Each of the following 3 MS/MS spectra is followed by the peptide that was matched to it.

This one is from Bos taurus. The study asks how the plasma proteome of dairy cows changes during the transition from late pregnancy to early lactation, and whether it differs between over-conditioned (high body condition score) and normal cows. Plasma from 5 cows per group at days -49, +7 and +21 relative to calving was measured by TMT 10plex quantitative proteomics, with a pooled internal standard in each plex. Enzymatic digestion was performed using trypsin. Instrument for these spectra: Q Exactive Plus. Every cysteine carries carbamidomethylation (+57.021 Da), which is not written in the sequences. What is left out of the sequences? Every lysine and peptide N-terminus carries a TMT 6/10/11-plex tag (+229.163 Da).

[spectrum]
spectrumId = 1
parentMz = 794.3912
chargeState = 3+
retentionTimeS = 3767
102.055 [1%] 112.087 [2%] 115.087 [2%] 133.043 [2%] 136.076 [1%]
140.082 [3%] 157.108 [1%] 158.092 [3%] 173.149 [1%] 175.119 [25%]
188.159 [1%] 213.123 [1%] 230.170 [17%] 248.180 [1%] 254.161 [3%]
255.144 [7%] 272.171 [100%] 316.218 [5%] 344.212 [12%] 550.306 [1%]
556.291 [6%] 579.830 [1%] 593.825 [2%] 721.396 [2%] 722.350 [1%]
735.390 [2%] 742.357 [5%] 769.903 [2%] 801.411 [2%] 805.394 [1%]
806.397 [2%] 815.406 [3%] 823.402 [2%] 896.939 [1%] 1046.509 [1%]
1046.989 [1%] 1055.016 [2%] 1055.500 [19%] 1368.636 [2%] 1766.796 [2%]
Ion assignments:
y1 +R	175.119
y2 +P	272.171
b1 +N	344.212
b3 +PD	556.291
b5 +AD	742.357
b6(2+) +K	550.306
b7(2+) +S	593.825
b9(2+) +PW	735.390
b10(2+) +C	815.406
b11(2+) +Y	896.939
b14(2+) +TTD	1055.500
y1-18	157.108
y1-17	158.092
y2-18	254.161
y2-17	255.144
b10-18(2+)	806.397
b14-17(2+)	1046.989
a1	316.218
R-17 immonium	112.087
C(cam) immonium	133.043
Y immonium	136.076
cleaved tag	230.170
Plausible peptides:
  NPDADKSPWCYTTDPR (confidence 0.99)
Taxon: Bos taurus; Neutral mass: 2380.152 Da

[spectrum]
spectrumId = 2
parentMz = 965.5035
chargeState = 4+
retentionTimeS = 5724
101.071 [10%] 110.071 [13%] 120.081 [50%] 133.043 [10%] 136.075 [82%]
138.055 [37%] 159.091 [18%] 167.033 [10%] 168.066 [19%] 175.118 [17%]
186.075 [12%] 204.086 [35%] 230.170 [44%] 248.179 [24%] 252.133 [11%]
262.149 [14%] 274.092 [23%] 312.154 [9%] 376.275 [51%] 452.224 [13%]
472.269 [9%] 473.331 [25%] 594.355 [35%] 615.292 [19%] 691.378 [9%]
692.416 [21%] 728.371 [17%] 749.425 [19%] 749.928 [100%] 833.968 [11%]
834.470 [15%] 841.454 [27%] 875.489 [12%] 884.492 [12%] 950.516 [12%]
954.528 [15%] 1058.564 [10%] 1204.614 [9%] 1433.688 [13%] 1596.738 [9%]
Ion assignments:
y1 +R	175.118
y3 +NY	452.224
y4 +Y	615.292
y5 +L	728.371
y6 +I	841.454
y7 +I	954.528
y9 +SY	1204.614
y12 +GGD	1433.688
y13 +Y	1596.738
b7(2+)	594.355
b9(2+) +PV	692.416
b10(2+) +D	749.928
b12(2+) +PA	833.968
b13(2+) +T	884.492
b16(2+) +YGQ	1058.564
b13-18(2+)	875.489
int(PVD)	312.154
Q immonium	101.071
F immonium	120.081
Y immonium	136.075
cleaved tag	230.170
b12(2+) M+1	834.470
Plausible peptides:
  IEGSDKVPVDPATYGQFYGGDSYIILYNYR (confidence 0.90)
Taxon: Bos taurus; Neutral mass: 3857.985 Da

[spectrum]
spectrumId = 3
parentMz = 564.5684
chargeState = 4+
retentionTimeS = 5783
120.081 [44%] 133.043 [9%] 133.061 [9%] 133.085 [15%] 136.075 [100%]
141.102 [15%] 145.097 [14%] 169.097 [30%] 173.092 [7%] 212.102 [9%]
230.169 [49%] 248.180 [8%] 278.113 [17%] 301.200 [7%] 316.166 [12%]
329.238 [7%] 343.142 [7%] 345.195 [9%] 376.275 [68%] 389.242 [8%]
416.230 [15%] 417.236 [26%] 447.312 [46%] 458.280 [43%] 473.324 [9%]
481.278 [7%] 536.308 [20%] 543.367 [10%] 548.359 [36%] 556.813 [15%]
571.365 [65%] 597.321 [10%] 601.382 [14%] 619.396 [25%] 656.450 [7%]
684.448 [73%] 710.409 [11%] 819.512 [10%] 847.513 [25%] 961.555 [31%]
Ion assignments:
y1 +K	376.275
y2 +A	447.312
y3 +T	548.359
y4 +A	619.396
y6 +SL	819.512
b1 +V	329.238
b2 +E	458.280
b3 +L	571.365
b4 +L	684.448
b5 +Y	847.513
b6 +N	961.555
y4-18	601.382
y4-18(2+)	301.200
a3	543.367
a4	656.450
int(PA-28)	141.102
int(AT-28)	145.097
int(PA)	169.097
int(AT)	173.092
int(NP)	212.102
int(YN)	278.113
int(PAF)	316.166
F immonium	120.081
C(cam) immonium	133.043
Y immonium	136.075
cleaved tag	230.169
Plausible peptides:
  VELLYNPAFCSLATAK (confidence 0.99)
Taxon: Bos taurus; Neutral mass: 2254.244 Da